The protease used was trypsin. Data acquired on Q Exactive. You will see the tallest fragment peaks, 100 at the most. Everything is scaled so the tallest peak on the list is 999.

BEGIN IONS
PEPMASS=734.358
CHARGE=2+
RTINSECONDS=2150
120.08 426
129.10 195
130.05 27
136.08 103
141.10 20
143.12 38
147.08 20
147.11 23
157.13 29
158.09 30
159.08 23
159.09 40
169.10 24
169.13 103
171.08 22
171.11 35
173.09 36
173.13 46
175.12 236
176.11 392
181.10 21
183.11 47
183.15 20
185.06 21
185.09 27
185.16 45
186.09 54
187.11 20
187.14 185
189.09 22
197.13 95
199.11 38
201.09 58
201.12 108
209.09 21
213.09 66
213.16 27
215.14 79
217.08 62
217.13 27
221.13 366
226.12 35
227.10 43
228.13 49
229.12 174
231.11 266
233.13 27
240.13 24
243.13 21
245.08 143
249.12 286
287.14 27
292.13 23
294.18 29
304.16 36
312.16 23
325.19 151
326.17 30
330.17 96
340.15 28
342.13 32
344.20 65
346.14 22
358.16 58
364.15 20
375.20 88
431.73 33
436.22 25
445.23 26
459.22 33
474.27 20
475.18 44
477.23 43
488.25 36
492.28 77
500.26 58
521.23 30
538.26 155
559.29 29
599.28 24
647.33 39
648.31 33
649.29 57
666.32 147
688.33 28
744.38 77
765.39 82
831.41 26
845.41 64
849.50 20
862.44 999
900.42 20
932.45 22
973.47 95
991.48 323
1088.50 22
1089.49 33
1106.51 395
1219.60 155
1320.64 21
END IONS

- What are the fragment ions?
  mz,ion
120.08,immonium F
136.08,immonium Y
158.09,y1-NH3
169.13,int PV-CO
173.09,int AE-CO
175.12,y1
187.14,int TI-CO
197.13,int PV
199.11,int EP-CO
201.09,int AE
201.12,int ID-CO
209.09,int EP-H2O
215.14,int TI
217.08,int DE-CO
221.13,a2
227.10,int EP
228.13,int VQ
229.12,int ID
231.11,b2-H2O
245.08,int DE
249.12,b2
287.14,y2-NH3
292.13,int QY
304.16,y2
312.16,int TID-H2O
325.19,int PVQ
326.17,int EPV
330.17,int TID
342.13,int DEP
344.20,b3-H2O
346.14,int YAE-H2O
364.15,int YAE
375.20,y3
431.73,y7 2+
477.23,b4
488.25,int PVQY
521.23,y4-NH3
538.26,y4
559.29,int PVQYA
648.31,y5-H2O
649.29,y5-NH3
666.32,y5
688.33,int PVQYAE
765.39,y6
845.41,y7-NH3
862.44,y7
973.47,y8-H2O
991.48,y8
1088.50,y9-H2O
1089.49,y9-NH3
1106.51,y9
1219.60,y10
1320.64,y11

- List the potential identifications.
  FTIDEPVQYAER
Certainty: firm

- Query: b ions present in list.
  b2 and b4.

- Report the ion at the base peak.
  Assignment for m/z 862.44: y7, i.e. the last 7 residues (PVQYAER), charge 1+.